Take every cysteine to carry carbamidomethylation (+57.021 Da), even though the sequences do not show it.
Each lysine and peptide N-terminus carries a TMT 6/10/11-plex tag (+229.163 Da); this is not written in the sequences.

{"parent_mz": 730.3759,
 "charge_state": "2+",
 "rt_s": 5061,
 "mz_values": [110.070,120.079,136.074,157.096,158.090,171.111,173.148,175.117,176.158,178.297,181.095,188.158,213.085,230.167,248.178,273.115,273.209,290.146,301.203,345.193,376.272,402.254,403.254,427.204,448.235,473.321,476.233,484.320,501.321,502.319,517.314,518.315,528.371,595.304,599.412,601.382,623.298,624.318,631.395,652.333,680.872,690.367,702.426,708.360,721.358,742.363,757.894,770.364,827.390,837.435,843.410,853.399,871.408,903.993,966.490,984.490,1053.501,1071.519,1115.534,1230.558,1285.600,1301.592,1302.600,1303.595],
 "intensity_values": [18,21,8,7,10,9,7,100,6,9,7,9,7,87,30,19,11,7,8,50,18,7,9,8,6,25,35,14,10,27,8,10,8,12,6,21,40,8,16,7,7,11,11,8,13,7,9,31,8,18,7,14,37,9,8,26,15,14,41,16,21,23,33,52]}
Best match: DMFFTLSVDR (confidence 99%)
Elemental formula: C63[13C]4H103N14[15N]O19S
Mass error: -0.5 ppm
Share of listed intensity explained: 55%
Backbone bonds with an ion: 9 of 9
Protein: Polyisoprenoid diphosphate/phosphate phosphohydrolase PLPP6 (Plpp6, Q9D4F2)
Position in protein: 195-204
Peak assignments: 120.079 Imm-F; 158.090 y_1-NH3+; 175.117 y_1+; 230.167 whole tag; 273.115 y_2-NH3+; 290.146 y_2+; 345.193 b_1+; 448.235 a_2+; 476.233 b_2+; 595.304 a_3+; 623.298 b_3+; 690.367 y_6+; 721.358 precursor-H2O++; 770.364 b_4+; 837.435 y_7+; 843.410 a_5+; 853.399 b_5-H2O+; 871.408 b_5+; 966.490 b_6-H2O+; 984.490 b_6+; 1053.501 b_7-H2O+; 1071.519 b_7+; 1115.534 y_9+; 1285.600 b_9+

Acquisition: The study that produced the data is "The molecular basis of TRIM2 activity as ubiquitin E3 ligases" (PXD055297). Species in the dataset: Homo sapiens and Mus musculus. Recorded for this sample: method: TMT isobaric labelling, high pH reversed-phase fractionation, nanoLC-MS/MS DDA; fraction: fraction 3. The proteins were cleaved with trypsin. Tandem mass spectra were obtained by HCD.